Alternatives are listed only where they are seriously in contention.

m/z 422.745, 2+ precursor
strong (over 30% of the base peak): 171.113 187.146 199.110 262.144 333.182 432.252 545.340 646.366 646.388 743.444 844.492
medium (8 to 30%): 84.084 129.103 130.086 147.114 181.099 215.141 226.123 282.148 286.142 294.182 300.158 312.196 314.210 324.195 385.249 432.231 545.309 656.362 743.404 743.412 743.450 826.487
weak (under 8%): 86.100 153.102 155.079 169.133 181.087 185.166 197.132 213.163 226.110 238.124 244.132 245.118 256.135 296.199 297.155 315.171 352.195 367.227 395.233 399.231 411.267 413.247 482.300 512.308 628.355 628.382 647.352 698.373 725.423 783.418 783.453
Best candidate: TPTIVADK - 99%
Modified residues: none
Calculated monoisotopic mass: 843.4702 Da
Order not shown by the fragments: none
Fragment annotation:
m/z 147.114: y1+
m/z 262.144: y2+
m/z 333.182: y3+
m/z 432.252: y4+
m/z 545.340: y5+
m/z 646.388: y6+
m/z 743.444: y7+
m/z 199.110: b2+
m/z 300.158: b3+
m/z 413.247: b4+
m/z 512.308: b5+
m/z 698.373: b7+
m/z 129.103: y1-H2O+
m/z 130.086: y1-NH3+
m/z 244.132: y2-H2O+
m/z 245.118: y2-NH3+
m/z 315.171: y3-H2O+
m/z 628.382: y6-H2O+
m/z 725.423: y7-H2O+
m/z 181.099: b2-H2O+
m/z 282.148: b3-H2O+
m/z 395.233: b4-H2O+
m/z 171.113: a2+
m/z 385.249: a4+
m/z 844.492: precursor+
m/z 185.166: internal-IV-CO
m/z 187.146: internal-TI-CO
m/z 197.132: internal-TI-H2O
m/z 213.163: internal-IV
m/z 215.141: internal-TI
m/z 286.142: internal-VAD
m/z 294.182: internal-PTI-H2O
m/z 296.199: internal-TIV-H2O
m/z 312.196: internal-PTI
m/z 314.210: internal-TIV
m/z 399.231: internal-IVAD
m/z 411.267: internal-PTIV
m/z 482.300: internal-PTIVA
m/z 84.084: Imm-K-NH3
m/z 86.100: Imm-L/I

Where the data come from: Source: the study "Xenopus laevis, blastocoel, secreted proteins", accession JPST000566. The sample comes from Xenopus laevis. Proteome analysis of blastocoel fluid from Xenopus laevis embryos to identify secreted proteins, using sensitive nanoLC-MS/MS with miniaturized spray columns. Digestion protease: trypsin.